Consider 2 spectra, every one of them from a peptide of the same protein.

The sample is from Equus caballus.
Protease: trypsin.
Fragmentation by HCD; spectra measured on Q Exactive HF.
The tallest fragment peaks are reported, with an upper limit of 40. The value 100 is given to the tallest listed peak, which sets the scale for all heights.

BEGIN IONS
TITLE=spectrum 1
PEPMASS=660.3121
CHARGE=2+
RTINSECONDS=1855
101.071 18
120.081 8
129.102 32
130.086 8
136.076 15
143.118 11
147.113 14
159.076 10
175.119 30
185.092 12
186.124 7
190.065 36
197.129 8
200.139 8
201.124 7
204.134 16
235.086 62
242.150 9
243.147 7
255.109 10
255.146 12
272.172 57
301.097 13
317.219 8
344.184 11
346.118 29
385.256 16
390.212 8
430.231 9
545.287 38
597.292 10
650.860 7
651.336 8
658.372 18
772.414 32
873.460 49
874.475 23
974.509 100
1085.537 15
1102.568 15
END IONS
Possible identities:
- (cam)-C(cam)QTTNIC(cam)IPR [0.90]
Interpreted peaks: 175.119 -> y_1 +R | 272.172 -> y_2 +P | 385.256 -> y_3 +I | 545.287 -> y_4 +C(cam) | 658.372 -> y_5 +I | 772.414 -> y_6 +N | 873.460 -> y_7 +T | 974.509 -> y_8 +T | 1102.568 -> y_9 +Q | 346.118 -> b_2 +(cam)-C(cam)Q | 255.146 -> y_2-NH3 | 1085.537 -> y_9-NH3 | 190.065 -> a_1 | 430.231 -> int. TTNI | 101.071 -> imm. Q

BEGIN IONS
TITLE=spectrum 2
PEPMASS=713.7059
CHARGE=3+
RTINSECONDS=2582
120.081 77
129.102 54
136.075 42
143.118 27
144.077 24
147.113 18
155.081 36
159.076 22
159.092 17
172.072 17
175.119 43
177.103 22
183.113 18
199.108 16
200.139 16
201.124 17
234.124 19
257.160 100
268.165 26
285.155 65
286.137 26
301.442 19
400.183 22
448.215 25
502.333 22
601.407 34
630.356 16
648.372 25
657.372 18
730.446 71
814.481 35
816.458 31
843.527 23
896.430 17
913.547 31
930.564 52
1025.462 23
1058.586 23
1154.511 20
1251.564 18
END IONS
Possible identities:
- (cam)-NLYYTNPGTQSIEVLTLR [0.85]
Interpreted peaks: 175.119 -> y_1 +R | 502.333 -> y_4 +LTL | 601.407 -> y_5 +V | 730.446 -> y_6 +E | 843.527 -> y_7 +I | 930.564 -> y_8 +S | 657.372 -> y_12++ | 172.072 -> b_1 +(cam)-N | 285.155 -> b_2 +L | 448.215 -> b_3 +Y | 913.547 -> y_8-NH3 | 648.372 -> y_12-H2O++ | 144.077 -> a_1 | 257.160 -> a_2 | 155.081 -> int. PG | 159.076 -> int. GT | 183.113 -> int. SI-H2O | 201.124 -> int. SI | 136.075 -> imm. Y

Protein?
Low-density lipoprotein receptor-related protein 2 (LRP2, F6ZGI6).